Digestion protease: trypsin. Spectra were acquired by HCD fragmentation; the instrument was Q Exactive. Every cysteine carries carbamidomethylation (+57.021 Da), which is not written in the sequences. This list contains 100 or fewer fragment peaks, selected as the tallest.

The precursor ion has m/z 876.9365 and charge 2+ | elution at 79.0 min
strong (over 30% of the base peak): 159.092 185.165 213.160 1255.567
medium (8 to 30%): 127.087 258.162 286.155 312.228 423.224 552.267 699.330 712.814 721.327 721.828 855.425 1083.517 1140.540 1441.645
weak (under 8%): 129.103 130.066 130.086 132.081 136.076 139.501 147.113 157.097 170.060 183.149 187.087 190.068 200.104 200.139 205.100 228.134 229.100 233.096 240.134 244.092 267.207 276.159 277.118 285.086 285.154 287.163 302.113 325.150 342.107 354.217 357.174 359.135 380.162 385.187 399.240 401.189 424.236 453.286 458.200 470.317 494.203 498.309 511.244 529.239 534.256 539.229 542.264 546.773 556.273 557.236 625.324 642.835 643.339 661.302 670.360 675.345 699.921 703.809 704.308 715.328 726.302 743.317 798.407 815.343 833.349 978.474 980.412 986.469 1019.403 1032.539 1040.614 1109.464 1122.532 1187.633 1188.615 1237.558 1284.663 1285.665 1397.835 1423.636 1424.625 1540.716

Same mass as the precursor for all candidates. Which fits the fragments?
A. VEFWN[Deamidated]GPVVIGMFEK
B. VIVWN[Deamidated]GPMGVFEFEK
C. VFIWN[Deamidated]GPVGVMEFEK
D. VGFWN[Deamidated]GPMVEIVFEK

(B)
Matched b and y ions by option: 3 for A, 19 for B, 5 for C and 4 for D.

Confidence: 99%
Annotated peaks: 213.160 is b2; 185.165 is a2; 1255.567 is y11; 159.092 is imm W; 312.228 is b3; 1140.540 is y10; 699.330 is y5; 1441.645 is y12; 1083.517 is y9; 286.155 is internal VW; 855.425 is y7; 258.162 is internal VW-CO; 721.828 is y12 2+ 13C; 721.327 is y12 2+; 712.814 is y12-NH3 2+; 423.224 is y3; 552.267 is y4; 147.113 is y1; 1540.716 is y13; 498.309 is b4; 798.407 is y6; 542.264 is y9 2+; 129.103 is y1-H2O; 1237.558 is y11-H2O; 276.159 is y2; 1424.625 is y12-NH3; 359.135 is internal WN[Deamidated]G; 130.086 is y1-NH3; 1423.636 is y12-H2O; 277.118 is internal FE; 470.317 is a4; 399.240 is internal IVW; 986.469 is y8; 534.256 is y4-H2O; 661.302 is internal PMGVFE; 670.360 is b6; 302.113 is internal WN[Deamidated]; 458.200 is internal VWN[Deamidated]G; 1122.532 is y10-H2O; 157.097 is internal GV; 229.100 is internal PM